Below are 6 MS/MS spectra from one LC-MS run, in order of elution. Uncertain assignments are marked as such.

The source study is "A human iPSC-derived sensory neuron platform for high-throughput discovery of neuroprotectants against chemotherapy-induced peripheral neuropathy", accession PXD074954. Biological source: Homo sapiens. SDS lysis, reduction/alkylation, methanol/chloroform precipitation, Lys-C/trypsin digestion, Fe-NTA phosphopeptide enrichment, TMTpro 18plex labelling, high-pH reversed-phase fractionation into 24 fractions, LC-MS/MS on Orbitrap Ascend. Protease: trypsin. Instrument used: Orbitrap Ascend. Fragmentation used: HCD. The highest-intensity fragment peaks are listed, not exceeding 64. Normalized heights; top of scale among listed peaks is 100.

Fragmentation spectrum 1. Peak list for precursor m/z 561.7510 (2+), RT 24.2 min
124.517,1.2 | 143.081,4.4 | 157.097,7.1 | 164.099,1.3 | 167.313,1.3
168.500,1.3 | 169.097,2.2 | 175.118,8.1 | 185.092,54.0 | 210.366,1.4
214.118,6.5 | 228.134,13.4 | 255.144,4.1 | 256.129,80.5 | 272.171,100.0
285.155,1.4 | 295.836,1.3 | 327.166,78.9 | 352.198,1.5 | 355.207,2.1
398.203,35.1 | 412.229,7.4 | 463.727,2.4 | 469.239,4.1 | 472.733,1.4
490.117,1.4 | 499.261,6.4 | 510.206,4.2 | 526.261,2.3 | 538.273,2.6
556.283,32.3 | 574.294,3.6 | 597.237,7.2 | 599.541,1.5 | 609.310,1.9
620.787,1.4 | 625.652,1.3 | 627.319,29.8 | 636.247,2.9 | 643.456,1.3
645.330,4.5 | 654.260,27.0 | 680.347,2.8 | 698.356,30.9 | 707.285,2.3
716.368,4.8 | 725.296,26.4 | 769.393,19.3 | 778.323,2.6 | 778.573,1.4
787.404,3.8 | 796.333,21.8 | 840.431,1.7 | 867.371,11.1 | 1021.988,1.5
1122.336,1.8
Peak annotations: {"272.171": "y2", "256.129": "b3", "327.166": "b4", "185.092": "b2", "398.203": "b5", "556.283": "y6-H3PO4", "698.356": "y8-H3PO4", "627.319": "y7-H3PO4", "654.260": "y6", "725.296": "y7", "796.333": "y8", "769.393": "y9-H3PO4", "228.134": "a3", "867.371": "y9", "175.118": "y1", "412.229": "y4-H3PO4", "597.237": "y5", "157.097": "a2", "214.118": "int. AAA", "499.261": "y5-H3PO4", "143.081": "int. AA", "510.206": "y4", "469.239": "b6", "255.144": "y2-NH3", "636.247": "y6-H2O", "778.323": "y8-H2O", "707.285": "y7-H2O", "526.261": "b7", "355.207": "y3-H3PO4", "840.431": "y10-H3PO4", "285.155": "int. AAAA"}
Top hit: [Acetyl]-AAAAAAGSGT[Phospho]PR
Estimated probability: 99%
Also possible: nothing close
PTMs: acetylation on the N-terminus and phosphorylation on T10
Formula: C42H72N15O19P
Backbone bonds with an ion: 9 of 11

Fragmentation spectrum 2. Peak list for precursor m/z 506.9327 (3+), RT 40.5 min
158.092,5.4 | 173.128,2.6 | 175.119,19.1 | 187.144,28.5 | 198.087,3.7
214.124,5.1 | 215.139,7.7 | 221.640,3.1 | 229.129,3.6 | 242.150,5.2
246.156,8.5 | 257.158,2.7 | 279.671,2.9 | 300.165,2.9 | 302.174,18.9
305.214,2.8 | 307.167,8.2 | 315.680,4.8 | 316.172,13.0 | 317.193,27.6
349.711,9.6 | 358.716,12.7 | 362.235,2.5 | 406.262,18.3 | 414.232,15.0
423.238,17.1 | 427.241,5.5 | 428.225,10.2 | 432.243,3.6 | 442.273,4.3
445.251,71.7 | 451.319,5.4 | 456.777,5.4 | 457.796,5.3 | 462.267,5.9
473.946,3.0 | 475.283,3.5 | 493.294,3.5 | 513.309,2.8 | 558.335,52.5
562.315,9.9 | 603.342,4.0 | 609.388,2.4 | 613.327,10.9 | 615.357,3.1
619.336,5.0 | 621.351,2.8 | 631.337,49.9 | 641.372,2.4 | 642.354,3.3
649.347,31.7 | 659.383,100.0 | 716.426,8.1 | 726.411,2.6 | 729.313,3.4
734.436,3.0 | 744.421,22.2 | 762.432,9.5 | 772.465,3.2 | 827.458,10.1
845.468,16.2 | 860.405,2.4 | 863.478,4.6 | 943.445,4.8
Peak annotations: {"659.383": "y6", "445.251": "y4", "558.335": "y5", "649.347": "b4-H3PO4", "187.144": "int. IT-CO", "317.193": "y3", "175.119": "y1", "406.262": "b1", "414.232": "int. TLQA", "428.225": "y4-NH3", "562.315": "b3-H3PO4", "762.432": "b5-H3PO4", "246.156": "y2", "215.139": "int. IT", "427.241": "y4-H2O", "158.092": "y1-NH3", "242.150": "int. LQ", "943.445": "b6-H2O", "863.478": "b6-H3PO4", "229.129": "y2-NH3", "493.294": "b2", "475.283": "b2-H2O", "729.313": "b4-H2O", "642.354": "y6-NH3", "772.465": "y7", "300.165": "y3-NH3", "279.671": "y5^2", "305.214": "tag ion", "860.405": "b5", "641.372": "y6-H2O"}
Top hit: [TMTpro]-TSS[Phospho]SITLQAAR
Estimated probability: 75%
Also possible: [TMTpro]-TSSS[Phospho]ITLQAAR, 20%; [TMTpro]-TS[Phospho]SSITLQAAR, 5%

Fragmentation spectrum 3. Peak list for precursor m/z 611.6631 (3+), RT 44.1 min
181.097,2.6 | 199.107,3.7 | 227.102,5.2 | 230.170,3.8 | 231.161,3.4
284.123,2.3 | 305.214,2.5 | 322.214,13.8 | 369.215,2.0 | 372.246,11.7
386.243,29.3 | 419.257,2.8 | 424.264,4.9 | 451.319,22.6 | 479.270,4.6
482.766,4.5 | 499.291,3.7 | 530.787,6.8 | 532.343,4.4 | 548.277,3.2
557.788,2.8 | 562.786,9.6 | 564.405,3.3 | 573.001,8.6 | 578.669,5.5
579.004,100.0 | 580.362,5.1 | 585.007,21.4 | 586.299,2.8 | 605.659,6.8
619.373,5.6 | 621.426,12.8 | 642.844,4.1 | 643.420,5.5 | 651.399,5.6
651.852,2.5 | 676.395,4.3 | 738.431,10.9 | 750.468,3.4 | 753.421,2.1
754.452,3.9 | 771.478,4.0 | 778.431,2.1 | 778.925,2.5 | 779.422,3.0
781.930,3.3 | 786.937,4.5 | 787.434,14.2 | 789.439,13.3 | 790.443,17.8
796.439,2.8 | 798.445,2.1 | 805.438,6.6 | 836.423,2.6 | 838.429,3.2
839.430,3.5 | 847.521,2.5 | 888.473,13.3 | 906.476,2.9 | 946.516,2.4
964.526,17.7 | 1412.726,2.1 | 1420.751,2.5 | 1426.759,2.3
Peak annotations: {"579.004": "prec-H3PO4^3", "386.243": "b4-H3PO4^2", "451.319": "y1", "964.526": "y6", "322.214": "b3-H3PO4^2", "738.431": "y4", "605.659": "prec-H2O^3", "651.399": "y3", "643.420": "b3-H3PO4", "227.102": "int. PE", "580.362": "y2", "482.766": "y6^2", "642.844": "b9-H3PO4^2", "771.478": "b4-H3PO4", "499.291": "b6-H3PO4^2", "199.107": "int. PE-CO", "231.161": "b1^2", "548.277": "b6^2", "305.214": "tag ion", "946.516": "y6-H2O"}
Top hit: [TMTpro]-RLS[Phospho]QPESAEK[TMTpro]
Estimated probability: 95%
Also possible: nothing close
PTMs: a TMTpro tag on the N-terminus, phosphorylation on S3 and a TMTpro tag on K10
Formula: C63[13C]14H132N17[15N]4O27P
Backbone bonds with an ion: 6 of 9

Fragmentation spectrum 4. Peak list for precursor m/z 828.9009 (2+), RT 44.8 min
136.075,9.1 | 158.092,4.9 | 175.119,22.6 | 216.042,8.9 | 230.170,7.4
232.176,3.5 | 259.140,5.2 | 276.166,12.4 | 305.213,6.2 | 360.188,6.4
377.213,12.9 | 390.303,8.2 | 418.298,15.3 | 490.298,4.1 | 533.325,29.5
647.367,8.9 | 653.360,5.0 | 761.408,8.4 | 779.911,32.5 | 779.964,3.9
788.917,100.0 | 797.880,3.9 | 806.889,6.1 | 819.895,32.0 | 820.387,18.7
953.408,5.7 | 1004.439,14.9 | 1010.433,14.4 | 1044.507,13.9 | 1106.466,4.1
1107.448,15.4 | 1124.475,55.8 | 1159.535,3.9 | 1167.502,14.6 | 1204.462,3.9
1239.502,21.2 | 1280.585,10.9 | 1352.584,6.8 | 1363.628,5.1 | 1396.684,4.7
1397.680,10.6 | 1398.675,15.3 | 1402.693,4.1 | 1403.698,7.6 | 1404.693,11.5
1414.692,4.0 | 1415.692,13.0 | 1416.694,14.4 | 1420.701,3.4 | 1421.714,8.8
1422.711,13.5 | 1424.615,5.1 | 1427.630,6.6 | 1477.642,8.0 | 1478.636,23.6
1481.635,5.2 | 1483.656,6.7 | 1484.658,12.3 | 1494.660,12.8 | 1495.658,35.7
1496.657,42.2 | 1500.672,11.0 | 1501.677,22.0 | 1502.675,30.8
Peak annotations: {"1124.475": "y9", "779.911": "prec-H3PO4^2", "819.895": "prec-H2O^2", "533.325": "b2", "175.119": "y1", "1239.502": "y10", "820.387": "prec-NH3^2", "1107.448": "y9-NH3", "418.298": "b1", "1004.439": "b6", "1167.502": "b7", "1010.433": "y8", "377.213": "y3", "276.166": "y2", "1280.585": "b8", "136.075": "imm. Y", "647.367": "b3", "216.042": "imm. Y(ph)", "761.408": "b5", "390.303": "a1", "360.188": "y3-NH3", "305.213": "tag ion", "953.408": "y7", "259.140": "y2-NH3", "1363.628": "b9-H2O", "653.360": "y5", "158.092": "y1-NH3", "490.298": "y4", "1106.466": "y9-H2O"}
Top hit: [TMTpro]-LDNGGY[Phospho]YITTR
Estimated probability: 99%
Also possible: nothing close
PTMs: a TMTpro tag on the N-terminus and phosphorylation on Y6
Formula: C64[13C]7H111N16[15N]2O25P
Backbone bonds with an ion: 10 of 10

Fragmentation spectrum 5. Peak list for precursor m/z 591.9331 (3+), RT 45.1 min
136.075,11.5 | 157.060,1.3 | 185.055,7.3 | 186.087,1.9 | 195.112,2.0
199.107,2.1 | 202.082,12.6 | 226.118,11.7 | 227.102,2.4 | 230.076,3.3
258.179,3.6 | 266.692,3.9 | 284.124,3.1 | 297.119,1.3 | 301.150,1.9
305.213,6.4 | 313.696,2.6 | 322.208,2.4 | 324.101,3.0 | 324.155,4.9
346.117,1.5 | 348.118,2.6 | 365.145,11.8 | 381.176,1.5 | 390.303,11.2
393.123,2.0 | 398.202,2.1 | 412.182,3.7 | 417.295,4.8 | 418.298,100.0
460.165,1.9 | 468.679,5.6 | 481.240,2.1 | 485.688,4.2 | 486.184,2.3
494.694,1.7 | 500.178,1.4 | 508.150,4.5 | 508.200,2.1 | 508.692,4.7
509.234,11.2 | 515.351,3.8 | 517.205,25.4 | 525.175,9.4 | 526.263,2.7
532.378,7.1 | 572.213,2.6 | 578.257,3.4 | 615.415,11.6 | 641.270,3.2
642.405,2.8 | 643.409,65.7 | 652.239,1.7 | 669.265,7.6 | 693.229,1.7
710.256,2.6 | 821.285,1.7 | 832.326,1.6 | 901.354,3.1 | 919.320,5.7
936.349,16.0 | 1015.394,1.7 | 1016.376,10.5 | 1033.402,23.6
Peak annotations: {"418.298": "b1", "643.409": "b3", "1033.402": "y9-H3PO4", "936.349": "y8-H3PO4", "202.082": "y2-H3PO4", "365.145": "y3-H3PO4", "226.118": "int. PQ", "615.415": "a3", "136.075": "imm. Y", "390.303": "a1", "509.234": "int. PPEGQ", "525.175": "y4-H3PO4", "669.265": "int. PPEGQC[Carbamidomethyl]", "305.213": "tag ion", "324.155": "int. PPE", "515.351": "b2", "412.182": "int. PEGQ", "284.124": "int. PEG", "324.101": "int. C[Carbamidomethyl]Y", "572.213": "int. PEGQC[Carbamidomethyl]", "710.256": "y6-H3PO4", "227.102": "int. PE", "199.107": "int. PE-CO", "195.112": "int. PP", "186.087": "int. GQ", "346.117": "int. GQC[Carbamidomethyl]", "381.176": "int. PPEG"}
Top hit: [TMTpro]-LPQPPEGQC[Carbamidomethyl]YS[Phospho]N
Estimated probability: 85%
Also possible: other, 15%
PTMs: a TMTpro tag on the N-terminus, carbamidomethylation on C9 and phosphorylation on S11
Formula: C67[13C]7H114N17[15N]2O27PS
Backbone bonds with an ion: 3 of 11

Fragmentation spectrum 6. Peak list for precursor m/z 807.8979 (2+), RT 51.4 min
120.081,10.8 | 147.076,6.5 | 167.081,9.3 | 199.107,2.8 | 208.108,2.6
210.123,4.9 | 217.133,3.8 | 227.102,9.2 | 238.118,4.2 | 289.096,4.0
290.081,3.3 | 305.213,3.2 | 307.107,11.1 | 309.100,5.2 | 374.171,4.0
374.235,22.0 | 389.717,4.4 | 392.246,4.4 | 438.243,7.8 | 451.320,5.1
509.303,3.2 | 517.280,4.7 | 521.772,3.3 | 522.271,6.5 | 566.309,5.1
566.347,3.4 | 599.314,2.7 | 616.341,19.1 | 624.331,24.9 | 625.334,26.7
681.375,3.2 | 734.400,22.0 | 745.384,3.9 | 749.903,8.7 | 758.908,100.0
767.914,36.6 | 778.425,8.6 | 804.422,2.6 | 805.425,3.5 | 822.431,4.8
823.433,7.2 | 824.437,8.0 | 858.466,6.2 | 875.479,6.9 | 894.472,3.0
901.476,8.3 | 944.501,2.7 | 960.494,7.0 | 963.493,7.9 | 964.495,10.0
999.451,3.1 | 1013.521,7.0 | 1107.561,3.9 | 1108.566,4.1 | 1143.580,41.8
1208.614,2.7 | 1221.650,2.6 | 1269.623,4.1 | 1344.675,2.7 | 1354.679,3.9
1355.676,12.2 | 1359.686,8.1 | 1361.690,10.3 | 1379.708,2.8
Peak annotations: {"758.908": "prec-H3PO4^2", "1143.580": "y11", "616.341": "y6", "901.476": "b6-H3PO4", "858.466": "y8", "374.171": "int. MLE", "745.384": "y7", "305.213": "tag ion", "999.451": "b6", "599.314": "y6-NH3"}
Top hit: [TMTpro]-S[Phospho]PGMLEPLGSSR
Estimated probability: 90%
Also possible: nothing close
PTMs: a TMTpro tag on the N-terminus and phosphorylation on S1
Formula: C59[13C]7H113N16[15N]2O24PS
Backbone bonds with an ion: 4 of 11